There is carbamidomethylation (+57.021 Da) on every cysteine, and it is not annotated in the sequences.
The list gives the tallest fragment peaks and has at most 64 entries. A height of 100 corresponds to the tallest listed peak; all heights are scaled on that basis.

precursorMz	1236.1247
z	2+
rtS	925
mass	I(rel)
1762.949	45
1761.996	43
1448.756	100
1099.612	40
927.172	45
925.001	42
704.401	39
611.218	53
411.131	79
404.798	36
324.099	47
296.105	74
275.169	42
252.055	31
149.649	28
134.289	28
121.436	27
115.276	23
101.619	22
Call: CYSAEVVTLWYRPPDVLFGAK [90%]
Mods: only the fixed ones
Formula: C116H171N27O31S
Matched intensity: 52%
Bond coverage: 6 of 20
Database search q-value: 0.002
Observed mass: 2470.235 Da
Fragment matches:
mz,ion
275.169,y3
296.105,a2
324.099,b2
411.131,b3
611.218,b5
1099.612,y10
1448.756,y12

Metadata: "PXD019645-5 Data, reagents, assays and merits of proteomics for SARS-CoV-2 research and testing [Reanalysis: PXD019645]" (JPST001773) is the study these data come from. Digested with trypsin. Instrument = Orbitrap Fusion Lumos.